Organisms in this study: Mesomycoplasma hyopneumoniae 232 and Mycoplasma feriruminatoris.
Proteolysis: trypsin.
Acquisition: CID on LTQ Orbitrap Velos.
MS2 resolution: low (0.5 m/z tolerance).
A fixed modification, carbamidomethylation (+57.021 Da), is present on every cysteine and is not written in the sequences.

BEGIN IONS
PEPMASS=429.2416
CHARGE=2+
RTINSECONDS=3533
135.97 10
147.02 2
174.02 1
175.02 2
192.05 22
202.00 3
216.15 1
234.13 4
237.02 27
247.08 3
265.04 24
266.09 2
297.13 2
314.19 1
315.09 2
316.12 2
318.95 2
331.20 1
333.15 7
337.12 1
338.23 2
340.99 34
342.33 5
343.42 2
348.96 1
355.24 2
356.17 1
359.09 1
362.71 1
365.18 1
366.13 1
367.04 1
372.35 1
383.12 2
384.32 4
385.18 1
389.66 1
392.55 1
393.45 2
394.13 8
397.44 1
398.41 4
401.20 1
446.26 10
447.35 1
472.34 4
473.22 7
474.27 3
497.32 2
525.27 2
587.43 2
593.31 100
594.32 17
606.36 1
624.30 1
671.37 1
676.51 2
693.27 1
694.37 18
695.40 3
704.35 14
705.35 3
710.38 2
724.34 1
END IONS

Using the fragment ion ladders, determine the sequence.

Neutral precursor mass: 856.469 Da, from m/z 429.2416 at charge 2+.

For the y series, read from the C-terminus and start from water plus a proton (19.018):
y2 234.13: +215.11 = possibly K/Q + S, or N + T (order not shown)
y3 333.15: +99.02 = V
y4 446.26: +113.11 = L/I
y5 593.31: +147.05 = F
y6 694.37: +101.06 = T
Gap from the last y ion to MH+: 163.11 = Y

b ladder, starting at 1.007 for a proton, read from the N-terminus:
b2 265.04: +264.03 = possibly T + Y (order not shown)
b4 525.27: +260.23 = possibly E + M, or F + L/I, or L/I + M(+15.99), or P + Y (order not shown)
Remainder from the last b ion to MH+ minus water: 314.20 = possibly K/Q + W (order not shown)

What the steps support is YTFLV[215.11]; they leave the rest open. Any L could be I.

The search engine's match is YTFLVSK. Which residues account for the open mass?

215.11: SK, 215.127 by calculation
Whole peptide: calculated 856.469 Da, measured 856.469.

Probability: 99%
Matched peaks:
* 234.13 = y2
* 237.02 = a2
* 247.08 = b2-H2O
* 265.04 = b2
* 333.15 = y3
* 394.13 = b3-H2O
* 446.26 = y4
* 447.35 = y4+i
* 525.27 = b4
* 593.31 = y5
* 594.32 = y5+i
* 694.37 = y6
* 695.40 = y6+i